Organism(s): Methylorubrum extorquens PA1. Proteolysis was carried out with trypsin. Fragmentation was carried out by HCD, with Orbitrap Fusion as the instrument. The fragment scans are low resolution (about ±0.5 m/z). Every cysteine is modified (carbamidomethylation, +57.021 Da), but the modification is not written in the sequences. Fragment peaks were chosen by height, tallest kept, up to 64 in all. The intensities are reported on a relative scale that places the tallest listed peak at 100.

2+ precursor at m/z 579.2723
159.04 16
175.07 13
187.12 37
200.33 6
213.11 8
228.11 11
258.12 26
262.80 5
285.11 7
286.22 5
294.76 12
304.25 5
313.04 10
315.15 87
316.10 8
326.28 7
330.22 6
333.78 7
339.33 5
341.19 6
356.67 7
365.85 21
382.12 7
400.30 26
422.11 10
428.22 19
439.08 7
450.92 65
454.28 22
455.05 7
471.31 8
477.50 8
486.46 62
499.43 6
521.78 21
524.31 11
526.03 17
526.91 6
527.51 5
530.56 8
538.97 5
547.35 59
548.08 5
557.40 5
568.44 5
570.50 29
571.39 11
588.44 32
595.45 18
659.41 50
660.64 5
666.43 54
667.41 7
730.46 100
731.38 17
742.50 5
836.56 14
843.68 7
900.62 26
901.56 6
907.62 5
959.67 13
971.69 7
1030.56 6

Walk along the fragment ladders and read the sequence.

With m/z 579.2723 and charge 2+, the precursor has a neutral mass of 1156.530 Da.

y ions: C-terminus first, starting mass water plus a proton (19.018):
y1 175.07: +156.05 = R
y2 304.25: +129.18 = E
y4 588.44: +284.19 = possibly F + H, or H + M(+15.99), or K/Q + R
y5 659.41: +70.97 = A
y6 730.46: +71.05 = A
y8 900.62: +170.16 = possibly A + V, or G + L/I
y9 971.69: +71.07 = A
From the end of the y ladder to the whole peptide (MH+): 185.85 = possibly W, or A + D, or E + G, or S + V

b-ion series, N-terminus onward, starting at 1.007 (a proton):
b? 187.12: +186.11 = possibly W, or A + D, or E + G, or S + V
b? 258.12: +71.00 = A
b? 315.15: +57.03 = G
b? 428.22: +113.07 = L/I
b? 499.43: +71.21 = A

What the steps support is {186.11}AGLAA{284.19}ER; they leave the rest open. Any L could be I.

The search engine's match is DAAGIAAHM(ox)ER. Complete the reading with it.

186.11: DA, 186.064 by calculation
284.19: HM(ox), 284.094 by calculation
Peptide mass: 1156.530 Da (calculated).

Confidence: 0.99
Marked peaks: a(2) (159.04), y(1) (175.07), b(2) (187.12), b(3) (258.12), y(2) (304.25), b(4) (315.15), y(5)++ (330.22), y(6)++ (365.85), a(5) (400.30), y(7)++ (422.11), b(5) (428.22), y(8)++ (450.92), a(6) (471.31), y(9)-H2O++ (477.50), y(9)++ (486.46), b(6) (499.43), y(10)++ (521.78), y(4) (588.44), y(5) (659.41), y(6) (730.46), y(6) M+1 (731.38), b(9)-H2O (836.56), y(8) (900.62), y(8) M+1 (901.56), y(9) (971.69)